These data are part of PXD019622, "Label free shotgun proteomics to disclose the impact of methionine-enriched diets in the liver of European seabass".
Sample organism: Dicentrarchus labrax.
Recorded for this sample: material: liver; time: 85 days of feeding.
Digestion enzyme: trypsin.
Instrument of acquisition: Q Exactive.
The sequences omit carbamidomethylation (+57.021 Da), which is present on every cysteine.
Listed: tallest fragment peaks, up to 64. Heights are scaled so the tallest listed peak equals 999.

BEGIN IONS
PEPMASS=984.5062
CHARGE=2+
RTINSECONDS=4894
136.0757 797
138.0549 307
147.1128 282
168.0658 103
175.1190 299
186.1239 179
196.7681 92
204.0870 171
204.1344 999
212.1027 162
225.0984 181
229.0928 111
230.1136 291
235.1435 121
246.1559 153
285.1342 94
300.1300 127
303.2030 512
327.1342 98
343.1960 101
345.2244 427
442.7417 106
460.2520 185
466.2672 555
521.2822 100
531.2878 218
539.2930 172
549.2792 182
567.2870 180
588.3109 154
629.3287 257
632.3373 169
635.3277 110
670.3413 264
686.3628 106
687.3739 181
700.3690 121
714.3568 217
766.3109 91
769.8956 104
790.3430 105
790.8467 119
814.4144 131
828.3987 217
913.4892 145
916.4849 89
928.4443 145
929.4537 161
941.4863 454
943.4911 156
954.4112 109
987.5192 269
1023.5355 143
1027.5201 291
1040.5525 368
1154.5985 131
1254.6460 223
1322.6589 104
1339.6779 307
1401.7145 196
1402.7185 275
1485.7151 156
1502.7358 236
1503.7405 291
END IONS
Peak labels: 147.1128 is y1 +K | 204.1344 is y2 +G | 303.2030 is y3 +V | 466.2672 is y4 +Y | 629.3287 is y5 +Y | 700.3690 is y6 +A | 814.4144 is y7 +N | 928.4443 is y8 +N | 1027.5201 is y9 +V | 1254.6460 is y11 +NI | 1401.7145 is y12 +F | 769.8956 is y13++ +H | 230.1136 is b3 +GAT | 343.1960 is b4 +L | 567.2870 is b6 +SH | 714.3568 is b7 +F | 828.3987 is b8 +N | 941.4863 is b9 +I | 1040.5525 is b10 +V | 1154.5985 is b11 +N | 1339.6779 is b13 +NA | 670.3413 is b13++ | 1502.7358 is b14 +Y | 186.1239 is y2-H2O | 212.1027 is b3-H2O | 549.2792 is b6-H2O | 1023.5355 is b10-NH3 | 1322.6589 is b13-NH3 | 1485.7151 is b14-NH3 | 539.2930 is a6 | 686.3628 is a7 | 913.4892 is a9 | 225.0984 is int SH | 229.0928 is int NN | 285.1342 is int HF | 300.1300 is int NNA | 327.1342 is int YY | 136.0757 is Y immonium | 929.4537 is y8 13C | 1402.7185 is y12 13C | 1503.7405 is b14 13C
Likeliest peptide: GATLSHFNIVNNAYYVGK
Confidence: almost certain
Elemental formula: C90H134N24O26
Precursor error: +3.9 ppm
Matched intensity: 72%
Organism: Dicentrarchus labrax